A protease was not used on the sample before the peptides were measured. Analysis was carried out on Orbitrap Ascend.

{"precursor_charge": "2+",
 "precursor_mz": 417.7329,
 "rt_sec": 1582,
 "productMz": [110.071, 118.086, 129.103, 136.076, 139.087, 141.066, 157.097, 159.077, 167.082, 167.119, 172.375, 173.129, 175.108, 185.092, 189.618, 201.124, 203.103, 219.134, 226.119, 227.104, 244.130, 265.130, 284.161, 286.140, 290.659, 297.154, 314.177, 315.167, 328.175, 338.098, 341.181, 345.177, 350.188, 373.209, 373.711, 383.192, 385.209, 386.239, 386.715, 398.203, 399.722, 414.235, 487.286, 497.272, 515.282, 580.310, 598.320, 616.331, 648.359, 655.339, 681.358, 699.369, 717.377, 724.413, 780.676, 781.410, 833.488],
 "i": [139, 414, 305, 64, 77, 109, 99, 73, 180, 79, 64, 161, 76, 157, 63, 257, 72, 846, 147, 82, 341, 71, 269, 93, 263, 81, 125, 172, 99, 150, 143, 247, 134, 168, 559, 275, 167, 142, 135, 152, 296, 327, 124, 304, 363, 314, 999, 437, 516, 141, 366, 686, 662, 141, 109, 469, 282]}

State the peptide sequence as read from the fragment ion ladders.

The 2+ precursor at m/z 417.7329 corresponds to a neutral mass of 833.451 Da.

In the b series, reading runs from the N-terminus and begins at a proton (1.007):
b2 244.130: +243.123 = a gap, perhaps D + K, or R + S
b3 315.167: +71.037 = A
b4 414.235: +99.068 = V
b5 515.282: +101.047 = T
b6 616.331: +101.049 = T
b7 717.377: +101.046 = T
From: last b ion; to: whole peptide (MH+ - H2O); difference: 99.07 = V

Partial sequence: <243.123>AVTTTV.

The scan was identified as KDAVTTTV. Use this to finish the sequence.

KD weighs 243.122, for the gap of 243.123.
Peptide mass: 833.449 Da (calculated).

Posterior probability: 0.99
Fragment annotation:
y(1) 118.086
int(TT-CO) 175.108
int(TT-H2O) 185.092
y(2)-H2O 201.124
int(TT) 203.103
y(2) 219.134
b(2)-H2O 226.119
b(2)-NH3 227.104
b(2) 244.130
int(DAV) 286.140
b(3)-H2O 297.154
b(3) 315.167
b(7)-H2O²⁺ 350.188
int(AVTT) 373.209
a(4) 386.239
b(4) 414.235
a(5) 487.286
b(5)-H2O 497.272
b(5) 515.282
b(6)-H2O 598.320
b(6) 616.331
b(7)-H2O 699.369
b(7) 717.377